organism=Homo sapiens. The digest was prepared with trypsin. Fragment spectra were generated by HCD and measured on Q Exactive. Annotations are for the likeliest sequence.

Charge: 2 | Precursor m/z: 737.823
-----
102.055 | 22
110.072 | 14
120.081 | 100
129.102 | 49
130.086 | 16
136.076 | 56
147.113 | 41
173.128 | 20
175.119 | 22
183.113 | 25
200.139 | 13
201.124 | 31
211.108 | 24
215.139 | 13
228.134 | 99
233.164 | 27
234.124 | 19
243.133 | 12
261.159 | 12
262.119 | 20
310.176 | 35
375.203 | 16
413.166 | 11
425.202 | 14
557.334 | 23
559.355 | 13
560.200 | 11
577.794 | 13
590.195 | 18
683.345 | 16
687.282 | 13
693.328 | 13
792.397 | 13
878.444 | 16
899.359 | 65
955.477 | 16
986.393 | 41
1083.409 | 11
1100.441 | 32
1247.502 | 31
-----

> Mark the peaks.
147.11: y1 +K
310.18: y2 +Y
425.20: y3 +D
687.28: y5 +C[Methylthio]L
899.36: y7 +PD
986.39: y8 +S
1100.44: y9 +N
1247.50: y10 +F
228.13: b2 +LN
375.20: b3 +F
129.10: y1-H2O
130.09: y1-NH3
1083.41: y9-NH3
211.11: b2-NH3
200.14: a2
234.12: internal NF-CO
262.12: internal NF
590.20: internal PDC[Methylthio]LD
120.08: immonium F
136.08: immonium Y

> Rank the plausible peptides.
LNFNSPDC[Methylthio]LDYK 99%

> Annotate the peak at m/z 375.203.
The peak at m/z 375.203 is assigned to b3, which represents the first 3 residues (LNF), charge 1+.

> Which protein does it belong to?
Homeobox protein OTX1 (OTX1, P32242), residues 333 to 344.